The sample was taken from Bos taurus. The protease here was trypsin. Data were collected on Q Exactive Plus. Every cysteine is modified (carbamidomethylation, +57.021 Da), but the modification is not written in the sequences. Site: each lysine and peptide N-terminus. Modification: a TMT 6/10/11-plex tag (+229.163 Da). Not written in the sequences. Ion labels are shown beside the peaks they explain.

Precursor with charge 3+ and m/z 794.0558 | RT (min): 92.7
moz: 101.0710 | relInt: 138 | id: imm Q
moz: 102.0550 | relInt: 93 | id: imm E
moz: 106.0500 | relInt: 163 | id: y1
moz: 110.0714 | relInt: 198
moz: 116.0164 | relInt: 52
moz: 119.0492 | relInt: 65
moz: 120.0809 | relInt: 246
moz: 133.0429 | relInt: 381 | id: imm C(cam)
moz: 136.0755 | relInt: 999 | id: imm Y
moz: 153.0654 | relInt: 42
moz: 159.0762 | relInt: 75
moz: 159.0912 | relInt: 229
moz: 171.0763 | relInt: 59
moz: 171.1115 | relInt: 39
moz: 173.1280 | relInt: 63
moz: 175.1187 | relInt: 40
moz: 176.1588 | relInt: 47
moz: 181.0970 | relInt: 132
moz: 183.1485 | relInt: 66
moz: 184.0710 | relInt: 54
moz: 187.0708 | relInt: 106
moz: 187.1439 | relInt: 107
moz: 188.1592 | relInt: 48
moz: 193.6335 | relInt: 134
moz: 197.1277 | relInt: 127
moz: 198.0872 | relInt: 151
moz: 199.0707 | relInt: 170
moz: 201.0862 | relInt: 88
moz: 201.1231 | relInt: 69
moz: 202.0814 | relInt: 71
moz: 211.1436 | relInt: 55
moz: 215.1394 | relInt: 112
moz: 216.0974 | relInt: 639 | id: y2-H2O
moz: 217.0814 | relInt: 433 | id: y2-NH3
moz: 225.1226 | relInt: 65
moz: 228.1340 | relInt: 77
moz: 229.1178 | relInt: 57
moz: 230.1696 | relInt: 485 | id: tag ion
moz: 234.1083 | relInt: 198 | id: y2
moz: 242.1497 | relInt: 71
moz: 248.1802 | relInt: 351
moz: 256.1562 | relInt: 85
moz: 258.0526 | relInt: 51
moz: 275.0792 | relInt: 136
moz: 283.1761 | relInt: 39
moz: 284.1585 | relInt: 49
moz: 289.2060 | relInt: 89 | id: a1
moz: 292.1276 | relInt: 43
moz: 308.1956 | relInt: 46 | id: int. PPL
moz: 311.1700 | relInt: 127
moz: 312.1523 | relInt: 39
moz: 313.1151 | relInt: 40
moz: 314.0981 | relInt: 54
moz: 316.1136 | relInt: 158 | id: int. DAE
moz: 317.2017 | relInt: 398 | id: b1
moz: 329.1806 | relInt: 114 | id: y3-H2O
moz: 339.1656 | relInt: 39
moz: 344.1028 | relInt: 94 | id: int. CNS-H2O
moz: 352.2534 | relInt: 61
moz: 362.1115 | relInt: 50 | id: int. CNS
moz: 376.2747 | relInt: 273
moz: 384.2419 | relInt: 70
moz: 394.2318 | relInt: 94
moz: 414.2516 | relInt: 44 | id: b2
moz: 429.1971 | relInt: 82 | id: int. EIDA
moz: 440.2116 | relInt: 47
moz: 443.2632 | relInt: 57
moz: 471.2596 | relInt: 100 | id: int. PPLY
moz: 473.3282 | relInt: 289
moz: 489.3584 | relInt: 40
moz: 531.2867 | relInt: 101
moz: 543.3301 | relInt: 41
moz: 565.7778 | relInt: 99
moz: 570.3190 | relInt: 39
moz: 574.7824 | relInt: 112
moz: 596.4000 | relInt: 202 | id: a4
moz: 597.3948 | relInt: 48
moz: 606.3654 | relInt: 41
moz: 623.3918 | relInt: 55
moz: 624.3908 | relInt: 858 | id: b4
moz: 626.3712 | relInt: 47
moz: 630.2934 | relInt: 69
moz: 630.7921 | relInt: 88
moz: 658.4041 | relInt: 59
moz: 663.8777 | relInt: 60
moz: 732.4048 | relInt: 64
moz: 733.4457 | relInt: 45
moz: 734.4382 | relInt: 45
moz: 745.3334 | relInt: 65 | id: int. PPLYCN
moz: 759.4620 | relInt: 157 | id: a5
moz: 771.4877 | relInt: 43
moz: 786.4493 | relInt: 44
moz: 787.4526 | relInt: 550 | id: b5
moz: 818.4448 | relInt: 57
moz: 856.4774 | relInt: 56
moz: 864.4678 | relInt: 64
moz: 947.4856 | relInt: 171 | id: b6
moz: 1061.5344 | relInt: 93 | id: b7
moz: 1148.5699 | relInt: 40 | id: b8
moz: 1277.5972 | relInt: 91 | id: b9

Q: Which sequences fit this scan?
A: SPPLYCNSEIDAEINTLQS
Certainty: near certain
Runners-up: none

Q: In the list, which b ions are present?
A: b1, b2, b4, b5, b6, b7, b8 and b9.

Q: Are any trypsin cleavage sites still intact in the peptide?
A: Missed sites: 0.